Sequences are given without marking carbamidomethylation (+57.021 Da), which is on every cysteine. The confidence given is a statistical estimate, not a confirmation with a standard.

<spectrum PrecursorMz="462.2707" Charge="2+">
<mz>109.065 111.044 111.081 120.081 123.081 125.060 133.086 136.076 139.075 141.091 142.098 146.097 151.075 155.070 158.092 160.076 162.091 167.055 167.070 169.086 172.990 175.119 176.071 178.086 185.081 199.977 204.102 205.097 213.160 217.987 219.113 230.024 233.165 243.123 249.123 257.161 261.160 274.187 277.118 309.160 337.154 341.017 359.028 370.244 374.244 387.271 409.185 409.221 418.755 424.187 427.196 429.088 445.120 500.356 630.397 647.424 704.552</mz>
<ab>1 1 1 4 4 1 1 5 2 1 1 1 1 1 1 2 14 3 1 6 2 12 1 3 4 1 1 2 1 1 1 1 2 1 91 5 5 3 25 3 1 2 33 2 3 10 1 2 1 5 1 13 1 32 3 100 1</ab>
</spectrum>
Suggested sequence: (+26.02)-SYFLIVR, 75%
Precursor neutral mass: 922.527 Da
Fragment matches:
120.081,imm. F
136.076,imm. Y
158.092,y1-NH3
175.119,y1
213.160,int IV
233.165,int FL-CO
249.123,a2
257.161,y2-NH3
261.160,int FL
274.187,y2
277.118,b2
370.244,y3-NH3
374.244,int FLI
387.271,y3
424.187,b3
500.356,y4
630.397,y5-NH3
647.424,y5

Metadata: Sample organism: Homo sapiens. The sample: strain: HEK293; material: cell lysate pull-down (bound fraction); extract: nanotrap immunoprecipitation. Enzyme: trypsin. Instrument used: Q Exactive HF. Multiply charged fragments may be listed at their singly charged m/z, since the data were charge-deconvoluted.